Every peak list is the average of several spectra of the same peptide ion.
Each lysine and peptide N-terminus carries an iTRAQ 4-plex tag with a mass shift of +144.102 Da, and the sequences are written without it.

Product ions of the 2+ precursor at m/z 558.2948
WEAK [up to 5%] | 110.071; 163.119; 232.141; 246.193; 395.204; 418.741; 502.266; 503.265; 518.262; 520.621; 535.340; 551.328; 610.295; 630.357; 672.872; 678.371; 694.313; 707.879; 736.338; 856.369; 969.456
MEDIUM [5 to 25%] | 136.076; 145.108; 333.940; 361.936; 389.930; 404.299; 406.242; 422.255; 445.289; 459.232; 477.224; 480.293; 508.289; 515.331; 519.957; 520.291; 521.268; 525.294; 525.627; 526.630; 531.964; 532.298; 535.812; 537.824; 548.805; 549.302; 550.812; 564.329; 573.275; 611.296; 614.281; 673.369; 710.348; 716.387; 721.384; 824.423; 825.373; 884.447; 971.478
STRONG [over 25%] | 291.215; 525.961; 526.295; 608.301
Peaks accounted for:
y1	291.215
y2	406.242
y3	521.268
y4	608.301
y5	721.384
y6	884.447
b1	232.141
b2	395.204
b3	508.289
b5	710.348
b6	825.373
y3-H2O	503.265
a3	480.293
immonium Y	136.076
intact tag	145.108
Candidate sequences:
- SYISDDK, 0.99
Mods: only the fixed ones
Molecular formula: C43[13C]6H78N10[15N]2O17
Calculated monoisotopic mass: 1114.5750 Da
Residues whose order the peaks leave open: none

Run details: Origin (species): Plasmodium falciparum. Dissociation method: HCD.